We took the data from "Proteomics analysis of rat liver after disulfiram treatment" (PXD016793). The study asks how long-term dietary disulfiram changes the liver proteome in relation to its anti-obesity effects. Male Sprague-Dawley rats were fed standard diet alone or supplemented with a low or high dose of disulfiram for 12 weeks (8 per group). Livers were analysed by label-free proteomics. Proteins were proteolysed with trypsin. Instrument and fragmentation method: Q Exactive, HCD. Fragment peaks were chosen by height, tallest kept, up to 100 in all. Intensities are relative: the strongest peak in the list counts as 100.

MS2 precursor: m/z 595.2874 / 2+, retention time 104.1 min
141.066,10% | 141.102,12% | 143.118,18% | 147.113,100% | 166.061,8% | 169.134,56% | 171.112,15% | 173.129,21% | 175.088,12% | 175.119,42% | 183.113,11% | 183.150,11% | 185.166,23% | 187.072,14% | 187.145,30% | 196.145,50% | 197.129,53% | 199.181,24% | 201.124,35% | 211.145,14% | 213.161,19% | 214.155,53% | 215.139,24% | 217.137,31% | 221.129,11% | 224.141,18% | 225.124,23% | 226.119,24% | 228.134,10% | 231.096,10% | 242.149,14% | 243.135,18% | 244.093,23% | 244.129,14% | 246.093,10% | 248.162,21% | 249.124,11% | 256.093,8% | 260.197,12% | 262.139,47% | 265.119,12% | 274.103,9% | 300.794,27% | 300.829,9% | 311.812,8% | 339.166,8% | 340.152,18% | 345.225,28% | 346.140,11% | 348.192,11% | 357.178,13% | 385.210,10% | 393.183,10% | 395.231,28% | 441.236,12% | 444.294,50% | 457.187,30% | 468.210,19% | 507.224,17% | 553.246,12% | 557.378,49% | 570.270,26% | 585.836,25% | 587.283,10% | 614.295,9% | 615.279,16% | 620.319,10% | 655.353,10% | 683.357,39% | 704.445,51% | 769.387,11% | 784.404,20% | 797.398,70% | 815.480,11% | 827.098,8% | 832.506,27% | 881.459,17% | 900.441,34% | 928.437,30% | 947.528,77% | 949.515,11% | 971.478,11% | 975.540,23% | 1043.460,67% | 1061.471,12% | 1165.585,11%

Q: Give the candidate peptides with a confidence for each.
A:
- QPGPVFGNMDK (good)

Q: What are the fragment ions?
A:
147.11 → y1+
797.40 → b8+
1043.46 → b10+
262.14 → y2+
683.36 → b7+
900.44 → a9+
928.44 → b9+
226.12 → b2+
507.22 → y4+
244.13 → y2-H2O+
393.18 → y3+
655.35 → a7+

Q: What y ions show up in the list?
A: y1, y2, y3 and y4.

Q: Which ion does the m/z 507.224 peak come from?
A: m/z: 507.224 | Ion: y4+ | Description: the last 4 residues (NMDK), charge 1+